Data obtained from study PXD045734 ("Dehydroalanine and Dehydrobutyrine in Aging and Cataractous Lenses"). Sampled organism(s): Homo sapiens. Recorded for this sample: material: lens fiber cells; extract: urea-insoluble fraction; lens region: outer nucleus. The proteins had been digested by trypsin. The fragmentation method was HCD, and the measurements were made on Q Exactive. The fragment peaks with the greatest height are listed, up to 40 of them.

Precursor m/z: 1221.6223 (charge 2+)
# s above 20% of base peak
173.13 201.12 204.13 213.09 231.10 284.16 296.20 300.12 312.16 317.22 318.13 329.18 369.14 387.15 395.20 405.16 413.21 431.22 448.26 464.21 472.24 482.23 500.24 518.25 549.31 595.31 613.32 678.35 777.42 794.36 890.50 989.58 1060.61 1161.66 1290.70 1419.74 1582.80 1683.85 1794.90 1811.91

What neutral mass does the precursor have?
First m/z − 1.00728, then × 2: 2441.230 Da.

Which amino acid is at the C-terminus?
It is lysine (K).

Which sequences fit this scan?
- ISTESIQTYEETAVIVETMIGK, confident, 99%

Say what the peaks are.
173.13,a2
201.12,b2
204.13,y2
213.09,internal TE-H2O
231.10,internal TE
284.16,b3-H2O
300.12,internal STE-H2O
317.22,y3
318.13,internal STE
329.18,internal SIQ
405.16,internal STES
413.21,b4-H2O
431.22,b4
448.26,y4
500.24,b5-H2O
518.25,b5
549.31,y5
613.32,b6-H2O
678.35,y6
777.42,y7
890.50,y8
989.58,y9
1060.61,y10
1161.66,y11
1290.70,y12
1419.74,y13
1582.80,y14
1683.85,y15
1794.90,y16-NH3
1811.91,y16

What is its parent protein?
Filensin (BFSP1, Q12934), residues 631 to 652.